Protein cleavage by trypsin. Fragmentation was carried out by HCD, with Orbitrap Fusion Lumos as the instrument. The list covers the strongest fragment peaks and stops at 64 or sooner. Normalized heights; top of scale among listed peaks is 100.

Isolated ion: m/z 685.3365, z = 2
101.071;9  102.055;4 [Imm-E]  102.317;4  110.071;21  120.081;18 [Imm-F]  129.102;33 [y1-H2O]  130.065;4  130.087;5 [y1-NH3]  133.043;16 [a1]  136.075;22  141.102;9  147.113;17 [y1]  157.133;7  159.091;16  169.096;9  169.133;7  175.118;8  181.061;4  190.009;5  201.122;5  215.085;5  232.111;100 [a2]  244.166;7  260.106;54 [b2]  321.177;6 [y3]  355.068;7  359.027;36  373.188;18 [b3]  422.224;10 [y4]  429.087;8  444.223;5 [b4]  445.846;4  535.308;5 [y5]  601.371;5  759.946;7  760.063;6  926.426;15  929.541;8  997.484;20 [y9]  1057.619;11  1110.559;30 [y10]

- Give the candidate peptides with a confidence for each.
  1. C(cam)VLAFEDLTSSK: 99%

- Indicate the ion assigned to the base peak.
  Assignment for m/z 232.111: a2, i.e. the first 2 residues (CV), charge 1+, minus CO.

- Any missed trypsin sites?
  Count: 0.

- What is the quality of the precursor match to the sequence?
  From the calculated m/z, 685.3370, an error of -0.8 ppm follows.

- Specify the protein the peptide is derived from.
  mRNA export factor GLE1 (Gle1, Q8R322), residues 401 to 412.